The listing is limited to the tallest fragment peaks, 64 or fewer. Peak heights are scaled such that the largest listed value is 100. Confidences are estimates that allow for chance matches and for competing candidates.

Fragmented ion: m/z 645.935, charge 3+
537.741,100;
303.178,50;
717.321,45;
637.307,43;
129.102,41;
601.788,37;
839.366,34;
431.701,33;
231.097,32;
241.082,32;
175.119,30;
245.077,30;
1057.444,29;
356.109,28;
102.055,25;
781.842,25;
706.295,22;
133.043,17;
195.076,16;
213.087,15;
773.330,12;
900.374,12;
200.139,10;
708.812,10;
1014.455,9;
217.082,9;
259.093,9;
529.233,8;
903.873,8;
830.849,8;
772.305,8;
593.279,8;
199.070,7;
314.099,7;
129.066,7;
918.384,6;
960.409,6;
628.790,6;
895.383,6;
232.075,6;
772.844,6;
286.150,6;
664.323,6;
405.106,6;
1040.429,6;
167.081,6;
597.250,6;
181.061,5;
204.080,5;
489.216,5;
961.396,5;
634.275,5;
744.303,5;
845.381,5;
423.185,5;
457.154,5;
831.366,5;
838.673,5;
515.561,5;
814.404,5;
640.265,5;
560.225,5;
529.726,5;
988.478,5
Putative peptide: EEDEC(+57.02)AKPDRGGC(+57.02)EQR (0.99)
Precursor neutral mass: 1934.783 Da
Order taken from the database: G11-E14
Fragment annotation: 102.055 a1 | 133.043 imm(C(cam)) | 175.119 y1 | 200.139 int AK | 204.080 int C(+57.02)A-CO | 213.087 int PD | 217.082 int ED-CO | 231.097 a2 | 232.075 int C(+57.02)A | 241.082 b2-H2O | 245.077 int ED | 259.093 b2 | 286.150 y2-NH3 | 303.178 y2 | 356.109 b3-H2O | 405.106 int DEC(+57.02) | 423.185 y7-NH3^2 | 431.701 y7^2 | 489.216 y8^2 | 529.233 y9-NH3^2 | 537.741 y9^2 | 593.279 y10-NH3^2 | 601.788 y10^2 | 628.790 y11-NH3^2 | 637.307 y11^2 | 640.265 prec-NH3^3 | 706.295 y6 | 708.812 y12-NH3^2 | 717.321 y12^2 | 772.844 y13-H2O^2 | 773.330 y13-NH3^2 | 781.842 y13^2 | 830.849 y14-NH3^2 | 839.366 y14^2 | 903.873 y15^2 | 1057.444 y9-NH3

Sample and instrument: Spectra were acquired by HCD fragmentation. These are synthetic peptides, not a digest.